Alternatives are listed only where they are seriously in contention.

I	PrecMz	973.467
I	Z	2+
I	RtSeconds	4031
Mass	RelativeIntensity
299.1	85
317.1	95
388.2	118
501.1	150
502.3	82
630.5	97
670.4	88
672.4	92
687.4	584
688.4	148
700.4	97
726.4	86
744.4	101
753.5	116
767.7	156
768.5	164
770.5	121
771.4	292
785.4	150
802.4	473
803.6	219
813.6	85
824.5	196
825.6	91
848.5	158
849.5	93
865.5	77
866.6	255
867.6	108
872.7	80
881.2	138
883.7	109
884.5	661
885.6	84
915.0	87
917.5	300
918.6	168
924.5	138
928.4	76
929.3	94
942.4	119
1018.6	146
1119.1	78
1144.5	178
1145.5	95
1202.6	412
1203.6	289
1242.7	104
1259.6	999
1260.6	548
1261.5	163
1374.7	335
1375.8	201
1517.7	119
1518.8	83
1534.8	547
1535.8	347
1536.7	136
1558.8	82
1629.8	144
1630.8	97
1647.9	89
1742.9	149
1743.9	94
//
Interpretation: GQLIC[+57.0215]DGPSTDN[+0.9840]GELALGK, favoured
Neutral mass: 1944.919 Da
Assignments:
  317.1 y(3)
  388.2 y(4)
  630.5 y(6) or y(13)^2
  670.4 y(7)-NH3 or b(6)-NH3
  687.4 b(6) or y(7)
  726.4 b(7)-H2O
  744.4 b(7)
  785.4 y(8)-NH3
  802.4 y(8)
  803.6 y(8)+i
  824.5 y(16)^2 or b(8)-NH3
  881.2 y(17)^2
  917.5 y(9)
  918.6 y(9)+i
  928.4 b(9)
  1018.6 y(10)
  1144.5 b(11)
  1145.5 b(11)+i
  1202.6 y(12)
  1203.6 y(12)+i
  1242.7 y(13)-NH3
  1259.6 y(13)
  1260.6 y(13)+i
  1374.7 y(14)
  1375.8 y(14)+i
  1517.7 y(15)-NH3
  1518.8 y(15)-NH3+i
  1534.8 y(15)
  1535.8 y(15)+i
  1558.8 b(15)
  1629.8 b(16)
  1630.8 b(16)+i
  1647.9 y(16)
  1742.9 b(17)

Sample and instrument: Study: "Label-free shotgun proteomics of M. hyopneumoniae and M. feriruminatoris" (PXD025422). Species in the dataset: Mesomycoplasma hyopneumoniae 232 and Mycoplasma feriruminatoris. The digesting enzyme was trypsin. Data were collected with CID fragmentation on LTQ Orbitrap Velos. Fragments were measured at unit resolution, so match them within 0.5 m/z.